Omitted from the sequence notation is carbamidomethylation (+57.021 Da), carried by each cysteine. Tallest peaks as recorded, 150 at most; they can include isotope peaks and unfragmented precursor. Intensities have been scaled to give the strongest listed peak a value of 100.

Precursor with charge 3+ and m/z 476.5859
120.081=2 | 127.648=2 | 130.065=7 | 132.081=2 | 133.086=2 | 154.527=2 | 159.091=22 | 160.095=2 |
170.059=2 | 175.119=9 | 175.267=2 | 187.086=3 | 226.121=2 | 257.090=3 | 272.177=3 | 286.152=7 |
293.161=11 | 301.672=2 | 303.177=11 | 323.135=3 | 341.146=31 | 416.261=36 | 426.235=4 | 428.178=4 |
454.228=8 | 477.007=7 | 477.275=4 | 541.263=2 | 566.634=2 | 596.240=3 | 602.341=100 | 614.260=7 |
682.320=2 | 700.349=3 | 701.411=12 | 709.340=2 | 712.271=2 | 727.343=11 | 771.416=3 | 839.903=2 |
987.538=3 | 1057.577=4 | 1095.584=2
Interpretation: WSPAGDLVWLQR
Match confidence: 99%
Chemical formula: C67H98N18O17 | Calculated mass: 1426.7357 Da | Explained intensity: 79% | Bond coverage: 7 of 11 | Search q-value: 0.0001 | Residues the ladder does not order: W1-P3, A4-D6
Marked peaks: [(602.341, "y4"), (416.261, "y3"), (341.146, "internal PAGD"), (159.091, "immonium W"), (701.411, "y5"), (727.343, "b7"), (303.177, "y2"), (293.161, "y4-17^2"), (175.119, "y1"), (454.228, "internal PAGDL"), (286.152, "y2-17"), (614.260, "b6"), (1057.577, "y9"), (596.240, "b6-18"), (301.672, "y4^2"), (160.095, "immonium W M+1"), (226.121, "internal PAG")]

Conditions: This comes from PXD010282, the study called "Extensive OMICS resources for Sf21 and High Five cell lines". Organisms in this study: Spodoptera frugiperda and Trichoplusia ni. Sample conditions: strain: High Five; material: cells; extract: tryptic peptides, high pH reversed-phase prefractionated; method: MaxQuant Andromeda peak list, HCD FTMS. Peptides were generated by digestion with trypsin. Where isotope peaks gave a fragment's charge, it was converted to its singly charged m/z.